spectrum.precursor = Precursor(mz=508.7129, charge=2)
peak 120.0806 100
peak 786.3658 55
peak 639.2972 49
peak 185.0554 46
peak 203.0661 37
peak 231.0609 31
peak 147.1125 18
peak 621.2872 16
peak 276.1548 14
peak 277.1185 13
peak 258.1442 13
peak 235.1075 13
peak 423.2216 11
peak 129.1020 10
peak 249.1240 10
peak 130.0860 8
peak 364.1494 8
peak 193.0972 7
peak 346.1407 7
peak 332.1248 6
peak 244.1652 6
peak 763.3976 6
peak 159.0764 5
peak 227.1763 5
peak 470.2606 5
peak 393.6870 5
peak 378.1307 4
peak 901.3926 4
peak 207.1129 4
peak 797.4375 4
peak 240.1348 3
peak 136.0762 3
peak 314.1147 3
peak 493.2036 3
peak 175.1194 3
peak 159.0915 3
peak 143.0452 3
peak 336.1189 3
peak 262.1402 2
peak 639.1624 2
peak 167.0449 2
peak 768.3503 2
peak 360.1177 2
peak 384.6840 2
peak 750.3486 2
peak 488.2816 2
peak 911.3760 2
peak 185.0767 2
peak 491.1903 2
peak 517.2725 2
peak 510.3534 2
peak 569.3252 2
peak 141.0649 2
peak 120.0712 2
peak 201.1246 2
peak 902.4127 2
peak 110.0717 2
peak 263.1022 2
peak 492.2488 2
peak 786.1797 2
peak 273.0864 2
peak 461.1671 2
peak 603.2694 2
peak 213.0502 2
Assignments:
y1	147.1125
y2	276.1548
y3	423.2216
y5	639.2972
y6	786.3658
y6++	393.6870
y7	901.3926
b2	231.0609
b3	378.1307
y1-H2O	129.1020
y1-NH3	130.0860
y2-H2O	258.1442
y4-H2O	492.2488
y5-H2O	621.2872
y6-H2O	768.3503
y6-H2O++	384.6840
b2-H2O	213.0502
b3-H2O	360.1177
a2	203.0661
internal SF-CO	207.1129
internal SF	235.1075
internal FE-CO	249.1240
internal DF	263.1022
internal FE	277.1185
internal FES-H2O	346.1407
internal FES	364.1494
imm. F	120.0806
Proposed sequence: DDFESFEK
Confidence in the match: 99%
Chemical formula: C45H61N9O18
Precursor error: -2.2 ppm
Share of listed intensity explained: 75%
Backbone bonds with an ion: 6 of 7
Protein: Collagen type XII alpha 1 chain (Col12a1, A0A0G2KAJ7)
Location: 2485-2492
Organism: Rattus norvegicus

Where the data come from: The sample comes from Rattus norvegicus. Sample details: material: decellularized polycaprolactone fiber reinforced biotube. Digestion of the proteins employed trypsin. Peptides were fragmented with HCD and the spectra were recorded on Orbitrap Fusion.